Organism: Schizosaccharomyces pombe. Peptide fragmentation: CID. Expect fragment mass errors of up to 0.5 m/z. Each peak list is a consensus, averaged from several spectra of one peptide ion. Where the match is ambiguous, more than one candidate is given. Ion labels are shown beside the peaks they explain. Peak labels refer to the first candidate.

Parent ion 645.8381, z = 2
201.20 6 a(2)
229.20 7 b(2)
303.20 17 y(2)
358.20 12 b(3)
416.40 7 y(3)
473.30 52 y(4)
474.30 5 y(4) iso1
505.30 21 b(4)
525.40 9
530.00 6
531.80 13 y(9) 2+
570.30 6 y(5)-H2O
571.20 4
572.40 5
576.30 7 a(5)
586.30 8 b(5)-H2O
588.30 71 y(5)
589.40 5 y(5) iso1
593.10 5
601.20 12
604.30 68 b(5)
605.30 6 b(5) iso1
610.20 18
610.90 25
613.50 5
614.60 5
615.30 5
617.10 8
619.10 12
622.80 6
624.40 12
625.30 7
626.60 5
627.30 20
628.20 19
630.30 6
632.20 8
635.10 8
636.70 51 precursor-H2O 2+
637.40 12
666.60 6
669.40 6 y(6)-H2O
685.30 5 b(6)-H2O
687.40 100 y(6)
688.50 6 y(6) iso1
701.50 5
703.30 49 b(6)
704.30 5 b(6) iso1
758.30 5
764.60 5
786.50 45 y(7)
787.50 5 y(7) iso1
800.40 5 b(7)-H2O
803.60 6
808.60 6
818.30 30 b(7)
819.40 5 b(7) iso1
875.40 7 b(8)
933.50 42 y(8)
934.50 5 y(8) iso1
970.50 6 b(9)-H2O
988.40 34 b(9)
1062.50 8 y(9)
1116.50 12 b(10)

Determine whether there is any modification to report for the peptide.
No reportable modification.

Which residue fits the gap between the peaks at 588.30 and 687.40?
For a gap of 99.10, the match is valine (V), with residue mass 99.07.

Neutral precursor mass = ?
1289.662 Da, calculated as (m/z − 1.00728) × 2.

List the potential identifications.
  DLEFVVDGIQR 99%

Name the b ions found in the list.
b2, b3, b4, b5, b6, b7, b8, b9 and b10.

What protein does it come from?
DNA-directed RNA polymerase I subunit rpa43 (rpa43, O43036), residues 149 to 159.